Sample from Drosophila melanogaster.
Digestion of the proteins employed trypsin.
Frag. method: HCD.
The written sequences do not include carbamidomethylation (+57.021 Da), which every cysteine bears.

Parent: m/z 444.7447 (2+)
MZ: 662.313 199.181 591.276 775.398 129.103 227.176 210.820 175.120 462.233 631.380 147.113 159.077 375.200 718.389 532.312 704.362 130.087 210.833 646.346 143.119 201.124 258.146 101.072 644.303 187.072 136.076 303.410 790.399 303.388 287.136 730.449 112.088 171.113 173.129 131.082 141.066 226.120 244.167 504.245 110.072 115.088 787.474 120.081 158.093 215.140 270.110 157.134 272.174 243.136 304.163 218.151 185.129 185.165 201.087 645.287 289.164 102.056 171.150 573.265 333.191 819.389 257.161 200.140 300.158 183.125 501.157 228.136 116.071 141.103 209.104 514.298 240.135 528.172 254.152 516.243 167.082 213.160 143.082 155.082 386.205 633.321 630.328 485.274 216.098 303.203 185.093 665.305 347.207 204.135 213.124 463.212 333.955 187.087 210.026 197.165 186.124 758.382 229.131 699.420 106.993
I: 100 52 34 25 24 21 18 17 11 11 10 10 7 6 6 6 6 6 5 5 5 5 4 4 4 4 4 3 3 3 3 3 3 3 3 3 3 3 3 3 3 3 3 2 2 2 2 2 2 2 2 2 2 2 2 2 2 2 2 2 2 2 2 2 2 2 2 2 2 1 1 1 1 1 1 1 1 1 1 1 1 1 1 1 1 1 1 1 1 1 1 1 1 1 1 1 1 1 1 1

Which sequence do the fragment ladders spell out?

Neutral precursor mass: 887.475 Da, from m/z 444.7447 at charge 2+.

y ladder (C-terminus first), start = water + proton (19.018):
y1 175.120: +156.102 = R
y2 304.163: +129.043 = E
y3 375.200: +71.037 = A
y4 504.245: +129.045 = E
y5 591.276: +87.031 = S
y6 662.313: +71.037 = A
y7 775.398: +113.085 = L/I
Difference between MH+ and the last y ion: 113.08 = L/I

Peptide match ILASEAER; calc. mass 887.471 Da. The steps do not tell L from I, so the letters chosen there are not shown by the ladders.

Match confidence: 99%
Ions assigned: 175.120 -> y1+, 304.163 -> y2+, 375.200 -> y3+, 504.245 -> y4+, 591.276 -> y5+, 662.313 -> y6+, 775.398 -> y7+, 227.176 -> b2+, 158.093 -> y1-NH3+, 287.136 -> y2-NH3+, 573.265 -> y5-H2O+, 644.303 -> y6-H2O+, 645.287 -> y6-NH3+, 199.181 -> a2+, 131.082 -> AS-CO internal, 141.066 -> AS-H2O internal, 157.134 -> LA-CO internal, 159.077 -> AS internal, 185.129 -> LA internal, 201.087 -> EA internal, 102.056 -> immonium E, 112.088 -> immonium R-NH3